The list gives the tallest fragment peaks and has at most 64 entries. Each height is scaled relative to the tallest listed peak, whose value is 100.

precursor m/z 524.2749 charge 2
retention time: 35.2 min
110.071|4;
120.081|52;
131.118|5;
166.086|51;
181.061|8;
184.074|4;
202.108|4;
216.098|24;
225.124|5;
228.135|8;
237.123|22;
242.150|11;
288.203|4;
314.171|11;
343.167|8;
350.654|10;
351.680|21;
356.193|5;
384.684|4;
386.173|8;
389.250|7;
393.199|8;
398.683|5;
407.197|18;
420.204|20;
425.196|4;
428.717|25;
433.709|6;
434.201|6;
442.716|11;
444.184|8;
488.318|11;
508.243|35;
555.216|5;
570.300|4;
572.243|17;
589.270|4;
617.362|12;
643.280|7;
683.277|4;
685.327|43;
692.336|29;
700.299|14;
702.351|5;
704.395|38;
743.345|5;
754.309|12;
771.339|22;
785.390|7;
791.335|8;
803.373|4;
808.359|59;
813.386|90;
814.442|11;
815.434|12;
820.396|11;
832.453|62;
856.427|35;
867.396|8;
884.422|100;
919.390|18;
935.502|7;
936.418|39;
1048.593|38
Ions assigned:
832.453  y7
704.395  y6
216.098  b2
617.362  y5
815.434  y7-NH3
488.318  y4
814.442  y7-H2O
389.250  y3
288.203  y2
Peptide candidates:
  SQQSEVTRI | very strong, 99%
PTMs: none; Molecular formula: C42H74N14O17; Precursor error: -0.4 ppm; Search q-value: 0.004; From protein: SH3 domain-binding glutamic acid-rich-like protein 3 (SH3BGRL3, Q9H299)
Probable second peptide in the scan: IQDRGDQAF (2+, m/z 525.26): y1 166.086, y2 237.123, b2 242.150, b5 570.300, b6 685.327, y7 808.359, b7 813.386, b8 884.422, y8 936.418

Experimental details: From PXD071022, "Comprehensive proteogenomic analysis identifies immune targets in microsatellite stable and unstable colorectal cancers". Organism: Homo sapiens. Conditions of this sample: material: primary tumor tissue (colon); clinical group: mucinous adenocarcinoma; extract: HLA class I peptides (W6/32 immunoprecipitation). The peptides were measured without protease digestion. Instrument | Orbitrap Ascend.